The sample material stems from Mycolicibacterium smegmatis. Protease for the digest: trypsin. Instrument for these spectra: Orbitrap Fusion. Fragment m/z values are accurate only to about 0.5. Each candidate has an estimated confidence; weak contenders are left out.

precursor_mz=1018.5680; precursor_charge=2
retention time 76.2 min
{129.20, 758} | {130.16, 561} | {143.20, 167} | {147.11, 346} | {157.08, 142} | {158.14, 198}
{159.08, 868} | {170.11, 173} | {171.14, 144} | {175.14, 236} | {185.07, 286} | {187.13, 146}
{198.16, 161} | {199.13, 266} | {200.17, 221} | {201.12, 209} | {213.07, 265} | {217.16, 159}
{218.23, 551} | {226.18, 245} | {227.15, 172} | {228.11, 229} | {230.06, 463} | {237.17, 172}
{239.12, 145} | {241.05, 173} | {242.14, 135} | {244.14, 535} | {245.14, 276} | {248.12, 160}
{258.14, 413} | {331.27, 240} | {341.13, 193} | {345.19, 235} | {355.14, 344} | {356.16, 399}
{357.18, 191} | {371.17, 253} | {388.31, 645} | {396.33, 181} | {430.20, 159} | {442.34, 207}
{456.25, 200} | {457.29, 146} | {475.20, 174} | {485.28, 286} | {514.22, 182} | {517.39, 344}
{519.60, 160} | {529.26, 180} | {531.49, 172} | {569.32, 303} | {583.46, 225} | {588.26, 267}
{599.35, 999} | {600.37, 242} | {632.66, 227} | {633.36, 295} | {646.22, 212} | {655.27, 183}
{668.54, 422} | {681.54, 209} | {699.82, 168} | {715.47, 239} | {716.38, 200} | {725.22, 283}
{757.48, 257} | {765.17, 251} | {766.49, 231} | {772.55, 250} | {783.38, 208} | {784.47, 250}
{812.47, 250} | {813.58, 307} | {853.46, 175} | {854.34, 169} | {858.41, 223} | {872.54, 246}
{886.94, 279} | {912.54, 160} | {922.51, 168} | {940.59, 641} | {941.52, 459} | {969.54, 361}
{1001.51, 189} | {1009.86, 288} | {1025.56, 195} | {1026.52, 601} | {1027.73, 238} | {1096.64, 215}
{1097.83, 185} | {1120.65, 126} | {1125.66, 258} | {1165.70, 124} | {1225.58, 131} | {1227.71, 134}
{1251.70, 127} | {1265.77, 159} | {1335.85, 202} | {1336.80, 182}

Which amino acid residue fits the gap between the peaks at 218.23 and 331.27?
The difference is 113.04, which corresponds to leucine or isoleucine (L/I), residue mass 113.08.

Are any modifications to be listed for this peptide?
No, there is none to report.

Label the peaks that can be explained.
y1-H2O (129.20) | y1 (147.11) | imm(W) (159.08) | y2 (218.23) | b2 (228.11) | y3 (331.27) | y4 (388.31) | b4 (456.25) | y5 (517.39) | b5 (569.32) | y6 (588.26) | b12++ (668.54) | y8 (772.55) | a7 (784.47) | b7 (812.47) | a8 (912.54) | b8-H2O (922.51) | b8 (940.59) | b8 isotope (941.52) | precursor-H2O++ (1009.86) | y11 (1096.64) | y11 isotope (1097.83) | b10 (1165.70) | b12 (1335.85) | b12 isotope (1336.80)

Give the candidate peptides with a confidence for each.
AREVLGWQPQVALAEGIAK
Confidence: confident

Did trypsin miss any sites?
Missed cleavage count: 1; located after R2.

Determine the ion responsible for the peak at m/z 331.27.
The peak at m/z 331.27 belongs to y3, i.e. the last 3 residues (IAK), charge 1+.